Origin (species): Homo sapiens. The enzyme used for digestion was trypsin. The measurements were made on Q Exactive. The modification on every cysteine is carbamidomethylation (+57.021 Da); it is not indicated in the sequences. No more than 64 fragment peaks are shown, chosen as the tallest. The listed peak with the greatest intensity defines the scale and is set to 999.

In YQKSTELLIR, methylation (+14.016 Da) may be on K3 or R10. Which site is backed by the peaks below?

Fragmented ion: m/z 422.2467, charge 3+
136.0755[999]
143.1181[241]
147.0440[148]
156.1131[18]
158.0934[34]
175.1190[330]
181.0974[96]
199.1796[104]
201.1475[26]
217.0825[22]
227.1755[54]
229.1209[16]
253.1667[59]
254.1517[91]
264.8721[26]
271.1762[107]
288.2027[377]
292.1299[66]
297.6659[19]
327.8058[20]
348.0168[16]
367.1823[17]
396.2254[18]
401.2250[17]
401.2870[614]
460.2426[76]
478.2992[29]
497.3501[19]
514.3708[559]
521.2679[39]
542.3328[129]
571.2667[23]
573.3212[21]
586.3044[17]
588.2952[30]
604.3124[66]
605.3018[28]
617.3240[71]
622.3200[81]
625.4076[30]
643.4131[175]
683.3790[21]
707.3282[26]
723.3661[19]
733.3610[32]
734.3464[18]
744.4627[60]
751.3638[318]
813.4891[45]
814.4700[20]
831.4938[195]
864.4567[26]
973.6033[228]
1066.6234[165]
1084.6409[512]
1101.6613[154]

The modification is assigned to K3: YQK[Methyl]STELLIR. For y2 at 288.2027, y3 at 401.2870 and y4 at 514.3708, K3 gives a match and placement on R10 gives none.

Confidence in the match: 90%
Fragment matches: 136.0755 imm(Y); 401.2870 y3; 514.3708 y4; 1084.6409 y9-NH3; 288.2027 y2; 175.1190 y1; 751.3638 b6; 973.6033 y8; 831.4938 y7; 643.4131 y5; 1101.6613 y9; 542.3328 y9-H2O²⁺; 271.1762 y2-NH3; 199.1796 LL-CO internal; 622.3200 b5; 460.2426 K[Methyl]STE internal; 604.3124 b5-H2O; 292.1299 b2; 744.4627 y6; 227.1755 LL internal; 813.4891 y7-H2O; 521.2679 b4; 158.0934 y1-NH3; 625.4076 y5-H2O; 478.2992 y8-H2O²⁺; 201.1475 y3²⁺; 814.4700 y7-NH3; 723.3661 a6; 497.3501 y4-NH3; 367.1823 b6-H2O²⁺